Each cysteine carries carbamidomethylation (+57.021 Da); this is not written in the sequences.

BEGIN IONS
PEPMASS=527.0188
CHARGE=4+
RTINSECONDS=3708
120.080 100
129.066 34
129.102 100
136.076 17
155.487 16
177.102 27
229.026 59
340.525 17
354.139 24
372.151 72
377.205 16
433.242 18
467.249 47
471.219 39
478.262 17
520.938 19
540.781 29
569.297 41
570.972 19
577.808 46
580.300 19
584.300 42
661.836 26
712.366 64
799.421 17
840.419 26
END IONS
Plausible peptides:
1. KNFGPKGFGFGQGAGALVHSE [90%]
Mass error: -1.4 ppm; Source protein: Cysteine and glycine-rich protein 1 (CSRP1, P21291); Residues: 173-193; Organism: Homo sapiens; Neutral mass: 2104.046 Da; Residues the ladder does not order: K1-G9, G15-A16, H19-E21
Fragment annotation: imm(F) at 120.080; int(GA) at 129.066; y3-H2O at 354.139; y3 at 372.151; b9^2 at 467.249; y4 at 471.219; b10^2 at 540.781; b11^2 at 569.297; y5 at 584.300; b13^2 at 661.836; y7 at 712.366; y9 at 840.419

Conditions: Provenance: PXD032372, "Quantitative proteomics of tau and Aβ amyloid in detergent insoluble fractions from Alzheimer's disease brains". Biological source: Homo sapiens. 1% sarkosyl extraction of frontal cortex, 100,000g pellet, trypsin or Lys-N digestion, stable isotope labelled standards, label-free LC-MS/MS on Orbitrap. Conditions of this sample: material: frontal cortex; clinical group: Alzheimer's disease. Peptides were generated by digestion with Lys-N. Instrument used: Orbitrap Eclipse. Fragmentation used: HCD.